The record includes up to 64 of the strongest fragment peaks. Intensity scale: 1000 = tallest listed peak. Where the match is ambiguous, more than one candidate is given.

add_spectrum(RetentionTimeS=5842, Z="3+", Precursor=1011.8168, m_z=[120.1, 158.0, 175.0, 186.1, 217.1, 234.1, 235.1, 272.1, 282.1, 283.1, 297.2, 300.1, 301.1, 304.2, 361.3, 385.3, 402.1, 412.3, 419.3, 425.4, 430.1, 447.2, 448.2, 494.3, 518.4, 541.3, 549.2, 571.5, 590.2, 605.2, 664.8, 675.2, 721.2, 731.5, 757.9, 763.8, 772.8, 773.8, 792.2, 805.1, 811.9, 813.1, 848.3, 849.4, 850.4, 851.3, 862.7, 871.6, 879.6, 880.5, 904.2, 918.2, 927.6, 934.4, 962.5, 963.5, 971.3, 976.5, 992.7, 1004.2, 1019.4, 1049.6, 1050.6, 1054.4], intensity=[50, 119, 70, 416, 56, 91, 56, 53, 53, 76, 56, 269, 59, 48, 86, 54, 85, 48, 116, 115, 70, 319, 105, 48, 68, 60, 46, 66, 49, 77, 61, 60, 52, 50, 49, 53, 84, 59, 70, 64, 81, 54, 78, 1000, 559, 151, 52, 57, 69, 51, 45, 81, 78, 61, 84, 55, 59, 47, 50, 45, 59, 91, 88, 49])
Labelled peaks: 175.0 = y1, 304.2 = y2, 518.4 = y4, 605.2 = y5, 849.4 = y7, 425.4 = y7^2, 962.5 = y8, 1049.6 = y9, 186.1 = b2, 300.1 = b3, 447.2 = b4, 772.8 = b14^2, 283.1 = b3-NH3, 430.1 = b4-NH3, 272.1 = a3, 419.3 = a4, 158.0 = a2 or y1-NH3, 120.1 = imm. F, 448.2 = b4 13C, 850.4 = y7 13C, 963.5 = y8 13C
Candidate sequences:
1) NANFPLNDDGHNAYVDLNSIPFSTIER (99%)
Mass error: +0.7 ppm
Intensity explained: 59%
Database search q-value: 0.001
Protein: TonB-dependent receptor (N4G62_00160, A0ABU5LKI1)
Protein positions: 158-184
Neutral mass: 3032.429 Da

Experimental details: Species listed for the study: Rhizobium sp. Leaf68 and Sphingomonas sp. Leaf257. Cell pellets lysed in urea with sonication, reduced, alkylated, trypsin digested, C18 desalted; analysed by nanoUPLC on Orbitrap Fusion Tribrid, 3% ACN/0.1% FA resolubilization. Proteolytic enzyme: trypsin. Instrument and fragmentation method: Orbitrap Fusion, HCD. Low-resolution MS/MS; allow 0.5 m/z on fragment masses.